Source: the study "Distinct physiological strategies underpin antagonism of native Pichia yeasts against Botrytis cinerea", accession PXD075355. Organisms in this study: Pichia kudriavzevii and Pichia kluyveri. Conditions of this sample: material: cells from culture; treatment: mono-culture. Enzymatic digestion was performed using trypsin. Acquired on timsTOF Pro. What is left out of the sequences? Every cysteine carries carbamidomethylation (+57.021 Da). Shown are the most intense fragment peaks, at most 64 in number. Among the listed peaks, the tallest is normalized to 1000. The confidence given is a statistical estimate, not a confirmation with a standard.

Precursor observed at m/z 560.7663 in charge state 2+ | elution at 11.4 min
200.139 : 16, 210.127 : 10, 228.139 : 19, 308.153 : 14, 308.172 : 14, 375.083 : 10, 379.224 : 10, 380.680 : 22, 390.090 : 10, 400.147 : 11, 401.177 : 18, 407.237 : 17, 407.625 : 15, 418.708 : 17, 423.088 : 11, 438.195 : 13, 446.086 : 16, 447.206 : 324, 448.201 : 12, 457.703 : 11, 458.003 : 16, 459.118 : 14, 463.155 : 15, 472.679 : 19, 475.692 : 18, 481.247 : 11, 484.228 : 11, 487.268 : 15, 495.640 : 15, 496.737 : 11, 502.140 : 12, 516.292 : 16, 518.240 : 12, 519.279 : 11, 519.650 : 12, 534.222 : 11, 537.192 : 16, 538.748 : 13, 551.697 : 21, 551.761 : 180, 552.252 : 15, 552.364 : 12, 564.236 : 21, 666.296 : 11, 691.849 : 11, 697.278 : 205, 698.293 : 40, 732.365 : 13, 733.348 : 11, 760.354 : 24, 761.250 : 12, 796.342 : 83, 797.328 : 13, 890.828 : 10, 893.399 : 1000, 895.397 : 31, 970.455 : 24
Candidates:
1. QVPVYRDED, probability 0.98
PTMs: none; Backbone bonds with an ion: 5 of 8; Protein match: Uncharacterized protein (DAPK24_039790, A0AAV5R9V5); Location: 195-203; Taxon: Pichia kluyveri; Order not fixed by the main ion series: R6-D9
Peak labels: 200.139 a2 | 210.127 b2-H2O | 401.177 int. RDE | 407.237 b4-NH3 | 438.195 y7-H2O²⁺ | 447.206 y7²⁺ | 496.737 y8²⁺ | 516.292 int. PVYR | 534.222 y4 | 551.761 p-H2O²⁺ | 552.252 p-NH3²⁺ | 564.236 int. YRDE | 697.278 y5 | 796.342 y6 | 893.399 y7 | 970.455 b8-NH3